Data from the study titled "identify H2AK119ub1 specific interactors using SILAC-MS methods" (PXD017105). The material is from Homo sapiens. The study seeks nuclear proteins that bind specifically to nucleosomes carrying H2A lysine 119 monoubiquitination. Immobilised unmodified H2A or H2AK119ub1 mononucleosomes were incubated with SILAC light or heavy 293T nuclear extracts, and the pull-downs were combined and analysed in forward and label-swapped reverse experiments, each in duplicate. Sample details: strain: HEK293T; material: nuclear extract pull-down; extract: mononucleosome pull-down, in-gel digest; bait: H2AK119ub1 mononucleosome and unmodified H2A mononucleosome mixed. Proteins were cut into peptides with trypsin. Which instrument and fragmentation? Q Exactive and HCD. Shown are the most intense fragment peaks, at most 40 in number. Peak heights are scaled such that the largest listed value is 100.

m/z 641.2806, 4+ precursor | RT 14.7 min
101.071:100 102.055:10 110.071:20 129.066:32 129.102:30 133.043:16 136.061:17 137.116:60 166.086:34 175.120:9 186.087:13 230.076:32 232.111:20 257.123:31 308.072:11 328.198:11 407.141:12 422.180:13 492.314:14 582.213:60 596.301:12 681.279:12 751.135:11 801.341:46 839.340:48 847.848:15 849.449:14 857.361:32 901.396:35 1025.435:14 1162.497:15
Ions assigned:
175.120  y1 +R
422.180  y3 +C(+57.02)S
582.213  y4 +C(+57.02)
681.279  y5 +V
839.340  y7 +GT
1025.435  y9 +SV
801.341  y15++
129.066  b2 +AG
257.123  b3 +Q
1162.497  b12
101.071  a2
186.087  int(GQ)
308.072  int(M(+15.99)C(+57.02))
407.141  int(VM(+15.99)C(+57.02))
110.071  imm(H)
133.043  imm(C(cam))
Likeliest peptide: AGQVM(+15.99)C(+57.02)VAQGSGHTHSVGTVC(+57.02)C(+57.02)SR
Certainty: highly likely
Lower-ranked matches: none found
Formula: C99H164N36O36S4 | Mass error: -2.3 ppm | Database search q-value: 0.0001 | Species: Homo sapiens | Precursor neutral mass: 2561.093 Da | Order not fixed by the main ion series: A1-G2, V4-Q9, G10-G12, H13-H15, S16-V17, G18-T19, C22-S23